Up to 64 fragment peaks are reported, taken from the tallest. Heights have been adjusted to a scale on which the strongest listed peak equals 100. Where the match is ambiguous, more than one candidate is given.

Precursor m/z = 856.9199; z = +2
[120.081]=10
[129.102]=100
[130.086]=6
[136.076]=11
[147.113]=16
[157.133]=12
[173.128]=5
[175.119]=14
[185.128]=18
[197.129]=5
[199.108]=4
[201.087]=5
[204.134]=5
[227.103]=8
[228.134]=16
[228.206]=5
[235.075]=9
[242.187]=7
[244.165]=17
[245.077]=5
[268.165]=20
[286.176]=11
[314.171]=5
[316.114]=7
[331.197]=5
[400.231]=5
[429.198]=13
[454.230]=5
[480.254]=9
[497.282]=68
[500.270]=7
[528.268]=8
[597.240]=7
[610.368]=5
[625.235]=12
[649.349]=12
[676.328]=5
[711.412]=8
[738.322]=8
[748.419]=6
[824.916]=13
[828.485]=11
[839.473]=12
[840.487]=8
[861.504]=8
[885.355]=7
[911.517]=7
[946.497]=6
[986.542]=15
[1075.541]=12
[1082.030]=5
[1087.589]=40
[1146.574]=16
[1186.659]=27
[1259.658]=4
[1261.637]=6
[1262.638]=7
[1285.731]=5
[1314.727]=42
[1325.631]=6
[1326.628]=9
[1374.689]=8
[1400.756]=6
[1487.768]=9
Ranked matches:
#1 [-17.0265]-QFNDHLM[+15.9949]PLISSSPK 90%
PTMs: cyclisation to pyroglutamate on the N-terminus and oxidation on M7
Elemental formula: C76H117N19O24S
Calculated monoisotopic mass: 1711.8240 Da
Share of listed intensity explained: 28%
Bond coverage: 6 of 14
Protein match: Exocyst complex component 5 (EXOC5, O00471)
Protein positions: 499-513
Taxon: Homo sapiens
Identified fragments: 147.113 y(1) +K; 244.165 y(2) +P; 331.197 y(3) +S; 828.485 y(8); 625.235 b(5); 738.322 b(6) +L; 885.355 b(7) +M[+15.9949]; 129.102 y(1)-H2O; 130.086 y(1)-NH3; 314.171 y(3)-NH3; 911.517 y(9)-CH4SO; 597.240 a(5); 824.916 p-CH4SO++; 120.081 imm F
Likely also present: LAEDVVTFQTLPPQR, charge 2, m/z 857.46; its peaks: 175.119 y(1); 185.128 b(2); 400.231 y(3); 429.198 b(4); 497.282 y(4); 528.268 b(5); 610.368 y(5); 711.412 y(6); 839.473 y(7); 986.542 y(8); 1087.589 y(9); 1186.659 y(10); 1285.731 y(11); 1400.756 y(12)

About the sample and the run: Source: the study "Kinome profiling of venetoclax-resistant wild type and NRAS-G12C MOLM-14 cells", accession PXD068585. Organism(s): Homo sapiens. The study asks how acute myeloid leukemia cells become resistant to venetoclax and gilteritinib, with RAS pathway stimulation as the suspected cause. Kinome profiling by multiplexed kinase inhibitor bead enrichment compared MOLM-14 cells with wild type or G12C-mutant NRAS, either treatment-naive or venetoclax resistant. Conditions of this sample: strain: MOLM-14; material: cells; genotype: NRAS G12C; extract: multiplexed kinase inhibitor bead enrichment. Digestion enzyme: trypsin. The peptide ions were fragmented by HCD; the mass spectrometer was Q Exactive HF.